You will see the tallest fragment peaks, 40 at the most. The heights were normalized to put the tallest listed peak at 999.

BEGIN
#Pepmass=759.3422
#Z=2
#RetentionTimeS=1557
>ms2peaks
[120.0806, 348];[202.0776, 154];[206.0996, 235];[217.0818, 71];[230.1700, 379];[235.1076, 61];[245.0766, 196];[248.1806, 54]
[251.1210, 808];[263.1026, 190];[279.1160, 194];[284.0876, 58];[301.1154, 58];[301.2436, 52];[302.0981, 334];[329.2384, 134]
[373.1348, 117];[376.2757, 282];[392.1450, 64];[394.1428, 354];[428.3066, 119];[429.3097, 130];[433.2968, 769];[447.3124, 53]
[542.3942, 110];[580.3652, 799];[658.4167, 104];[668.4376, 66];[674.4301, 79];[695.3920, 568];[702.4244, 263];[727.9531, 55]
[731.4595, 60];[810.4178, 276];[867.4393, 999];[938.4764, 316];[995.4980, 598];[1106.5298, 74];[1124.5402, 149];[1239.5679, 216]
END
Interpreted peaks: {"y_1": 376.2757, "y_2": 433.2968, "y_3": 580.3652, "y_4": 695.3920, "y_5": 810.4178, "y_6": 867.4393, "y_7": 938.4764, "y_8": 995.4980, "y_9": 1124.5402, "y_10": 1239.5679, "b_2": 279.1160, "b_3": 394.1428, "y_9-H2O": 1106.5298, "a_2": 251.1210, "internal DE-CO": 217.0818, "internal FD-CO": 235.1076, "internal DE": 245.0766, "internal FD": 263.1026, "internal DEG-H2O": 284.0876, "internal GAGD": 301.1154, "internal DEG": 302.0981, "internal DEGA": 373.1348, "internal FDE": 392.1450, "immonium F": 120.0806, "tag ion": 230.1700}
Candidates:
  MFDEGAGDDFGK(tmt), almost certain
Modified residues: a TMT 6/10/11-plex tag on K12; Bonds covered: 10 of 11; Order taken from the database: M1-F2

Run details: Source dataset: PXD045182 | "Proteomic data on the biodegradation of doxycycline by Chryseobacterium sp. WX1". Derived from Chryseobacterium sp. P567. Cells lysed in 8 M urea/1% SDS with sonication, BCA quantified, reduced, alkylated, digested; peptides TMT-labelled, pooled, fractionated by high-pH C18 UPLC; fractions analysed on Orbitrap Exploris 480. Recorded for this sample: strain: WX1; material: cells; time: 24 h; medium: doxycycline degradation medium. The digestion used trypsin. Instrument: Orbitrap Exploris 480, HCD.